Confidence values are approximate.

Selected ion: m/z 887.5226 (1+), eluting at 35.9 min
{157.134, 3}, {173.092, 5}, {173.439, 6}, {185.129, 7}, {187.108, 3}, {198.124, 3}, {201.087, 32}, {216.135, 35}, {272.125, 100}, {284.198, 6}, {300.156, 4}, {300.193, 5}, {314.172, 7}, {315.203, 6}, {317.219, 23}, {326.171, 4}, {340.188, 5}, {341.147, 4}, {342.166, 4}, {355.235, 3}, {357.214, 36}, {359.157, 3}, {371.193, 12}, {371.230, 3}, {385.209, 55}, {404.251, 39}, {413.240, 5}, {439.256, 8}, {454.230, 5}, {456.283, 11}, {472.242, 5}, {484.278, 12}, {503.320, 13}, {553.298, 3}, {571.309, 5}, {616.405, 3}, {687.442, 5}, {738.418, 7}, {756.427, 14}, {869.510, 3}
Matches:
1. AEALVSKGL (prob. 99%)
Molecular formula: C39H70N10O13 | Explained intensity: 88% | From protein: Staphylococcal nuclease domain-containing protein 1 (SND1, Q7KZF4) | Measured neutral mass: 886.515 Da
What each peak is:
{157.134, 3} <AL-CO internal>, {173.092, 5} <a(2)>, {173.439, 6} <?>, {185.129, 7} <AL internal>, {187.108, 3} <VS internal>, {198.124, 3} <SK-H2O internal>, {201.087, 32} <b(2)>, {216.135, 35} <SK internal>, {272.125, 100} <b(3)>, {284.198, 6} <ALV internal>, {300.156, 4} <?>, {300.193, 5} <LVS internal>, {314.172, 7} <EAL internal>, {315.203, 6} <VSK internal>, {317.219, 23} <y(3)>, {326.171, 4} <?>, {340.188, 5} <?>, {341.147, 4} <?>, {342.166, 4} <?>, {355.235, 3} <?>, {357.214, 36} <a(4)>, {359.157, 3} <?>, {371.193, 12} <?>, {371.230, 3} <ALVS internal>, {385.209, 55} <b(4)>, {404.251, 39} <y(4)>, {413.240, 5} <EALV internal>, {439.256, 8} <?>, {454.230, 5} <?>, {456.283, 11} <a(5)>, {472.242, 5} <?>, {484.278, 12} <b(5)>, {503.320, 13} <y(5)>, {553.298, 3} <b(6)-H2O>, {571.309, 5} <b(6)>, {616.405, 3} <y(6)>, {687.442, 5} <y(7)>, {738.418, 7} <b(8)-H2O>, {756.427, 14} <b(8)>, {869.510, 3} <parent-H2O>

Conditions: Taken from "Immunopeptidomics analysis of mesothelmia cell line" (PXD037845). The sample analysed here came from Homo sapiens. The workflow contained no protease digestion step. Instrument | Orbitrap Fusion.